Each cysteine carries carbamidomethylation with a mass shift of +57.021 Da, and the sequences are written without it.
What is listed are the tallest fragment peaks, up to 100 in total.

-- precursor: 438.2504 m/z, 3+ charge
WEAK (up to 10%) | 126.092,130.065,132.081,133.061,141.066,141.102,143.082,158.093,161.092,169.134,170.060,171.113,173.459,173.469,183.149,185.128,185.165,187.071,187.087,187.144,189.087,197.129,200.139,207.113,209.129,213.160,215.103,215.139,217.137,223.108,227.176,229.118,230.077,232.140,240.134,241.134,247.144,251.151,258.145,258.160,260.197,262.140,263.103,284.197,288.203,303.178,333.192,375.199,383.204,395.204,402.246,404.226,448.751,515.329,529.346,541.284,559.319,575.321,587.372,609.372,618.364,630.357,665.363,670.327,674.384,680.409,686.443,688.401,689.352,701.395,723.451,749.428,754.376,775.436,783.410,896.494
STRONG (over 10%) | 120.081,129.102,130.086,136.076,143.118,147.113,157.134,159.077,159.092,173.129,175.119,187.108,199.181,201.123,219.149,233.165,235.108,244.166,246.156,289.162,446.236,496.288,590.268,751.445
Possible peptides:
1. FVAVLLEHTAGR | 0.99
PTMs: none
Formula: C60H97N17O16
Measured neutral mass: 1311.729 Da
Peak identities: 120.081 -> imm(F) | 219.149 -> a2 | 175.119 -> y1 | 670.327 -> y6 | 541.284 -> y5 | 303.178 -> y3 | 783.410 -> y7 | 896.494 -> y8 | 247.144 -> b2 | 284.197 -> internal AVL | 158.093 -> y1-NH3 | 448.751 -> y8 2+ | 404.226 -> y4 | 232.140 -> y2 | 383.204 -> y7-H2O 2+ | 262.140 -> y5-H2O 2+
Probably mixed in: RPEIIAAIAEAR/3 at m/z 437.26, with 246.156 -> y2 | 375.199 -> y3 | 446.236 -> y4 | 496.288 -> b4 | 559.319 -> y5 | 609.372 -> b5 | 630.357 -> y6 | 680.409 -> b6 | 701.395 -> y7 | 751.445 -> b7

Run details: Benchmarking of proteomic stable isotope probing: peptides from E. coli grown with defined 13C enrichment (2%, 5%, 50%) were spiked into mouse fecal microbiome peptides at 10:1 or 100:1 ratios, in triplicate. The aim was to assess detection and atom% quantification of labeled peptides in a complex community background. Sample details: organism: mouse gut microbiome with Escherichia coli spike-in; material: feces peptides spiked with E. coli peptides; treatment: 13C-labeled E. coli peptide spike-in; dose: 2 atom% 13C. Proteins were proteolysed with trypsin. How were the spectra acquired? On Orbitrap Fusion, using HCD.